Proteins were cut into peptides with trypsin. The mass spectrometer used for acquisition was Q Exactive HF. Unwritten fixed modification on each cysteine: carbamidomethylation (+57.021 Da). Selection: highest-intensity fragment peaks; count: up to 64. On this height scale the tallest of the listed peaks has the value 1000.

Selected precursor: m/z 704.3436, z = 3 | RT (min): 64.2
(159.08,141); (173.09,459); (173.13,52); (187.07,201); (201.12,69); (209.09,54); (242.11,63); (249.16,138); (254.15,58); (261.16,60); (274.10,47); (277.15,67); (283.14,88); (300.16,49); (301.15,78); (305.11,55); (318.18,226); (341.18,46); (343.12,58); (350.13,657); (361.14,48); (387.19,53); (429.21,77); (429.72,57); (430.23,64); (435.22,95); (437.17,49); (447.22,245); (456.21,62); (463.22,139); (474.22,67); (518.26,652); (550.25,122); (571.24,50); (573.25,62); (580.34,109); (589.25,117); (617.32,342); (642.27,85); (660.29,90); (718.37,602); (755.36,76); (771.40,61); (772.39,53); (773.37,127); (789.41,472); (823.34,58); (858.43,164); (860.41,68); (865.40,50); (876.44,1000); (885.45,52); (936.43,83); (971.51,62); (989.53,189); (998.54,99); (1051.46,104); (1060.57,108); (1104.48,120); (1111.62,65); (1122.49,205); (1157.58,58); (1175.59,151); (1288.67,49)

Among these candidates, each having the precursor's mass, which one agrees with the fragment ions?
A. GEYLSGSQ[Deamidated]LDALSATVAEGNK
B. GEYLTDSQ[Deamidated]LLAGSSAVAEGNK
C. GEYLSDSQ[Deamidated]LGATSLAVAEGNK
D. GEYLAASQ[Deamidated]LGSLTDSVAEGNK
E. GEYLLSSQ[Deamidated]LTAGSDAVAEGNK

A.

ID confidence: 0.95
Fragment matches:
y9	876.44
b3	350.13
y5	518.26
y7	718.37
y8	789.41
internal-AT	173.09
y6	617.32
y4	447.22
y3	318.18
b11	1122.49
b2	187.07
y10	989.53
y9-H2O	858.43
y12	1175.59
a2	159.08
b4	463.22
internal-YL-CO	249.16
b5	550.25
b11-H2O	1104.48
y11	1060.57
b10	1051.46
a4	435.22
b9	936.43
y3-NH3	301.15
y4-H2O	429.21
internal-LS	201.12
internal-YL	277.15
y10-H2O	971.51
y8-H2O	771.40
y2	261.16
y12-H2O	1157.58
b8	823.34
y9-H2O 2+	429.72
internal-GSQ[Deamidated]L	387.19
internal-LS-CO	173.13
internal-LDA	300.16
y13	1288.67
internal-SGSQ[Deamidated]	361.14
internal-GSQ[Deamidated]	274.10